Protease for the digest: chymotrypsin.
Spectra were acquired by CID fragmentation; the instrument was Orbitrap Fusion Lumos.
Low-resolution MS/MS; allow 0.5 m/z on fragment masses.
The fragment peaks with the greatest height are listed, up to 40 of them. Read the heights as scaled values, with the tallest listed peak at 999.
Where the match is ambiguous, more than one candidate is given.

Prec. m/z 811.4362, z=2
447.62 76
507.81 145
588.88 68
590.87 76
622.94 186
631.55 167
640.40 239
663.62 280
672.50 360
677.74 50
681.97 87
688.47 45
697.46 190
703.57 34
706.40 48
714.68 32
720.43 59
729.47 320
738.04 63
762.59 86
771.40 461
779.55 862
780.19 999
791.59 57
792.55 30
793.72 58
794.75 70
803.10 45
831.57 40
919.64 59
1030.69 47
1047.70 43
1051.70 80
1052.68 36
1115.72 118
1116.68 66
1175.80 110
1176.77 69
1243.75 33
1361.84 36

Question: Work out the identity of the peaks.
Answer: 677.74 y6, 791.59 y7, 919.64 y8, 1047.70 y9, 1175.80 y10, 1361.84 y12, 703.57 b6, 831.57 b7, 1115.72 b10, 1243.75 b11, 1030.69 y9-NH3, 792.55 y7+i, 1116.68 b10+i, 1176.77 y10+i

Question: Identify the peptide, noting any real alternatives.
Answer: IM(+15.99)ADKQKNGIKVNF
ID confidence: confident
Alternatives: none

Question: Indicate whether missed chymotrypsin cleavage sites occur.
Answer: None were missed.

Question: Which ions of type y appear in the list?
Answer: y6, y7, y8, y9, y10 and y12.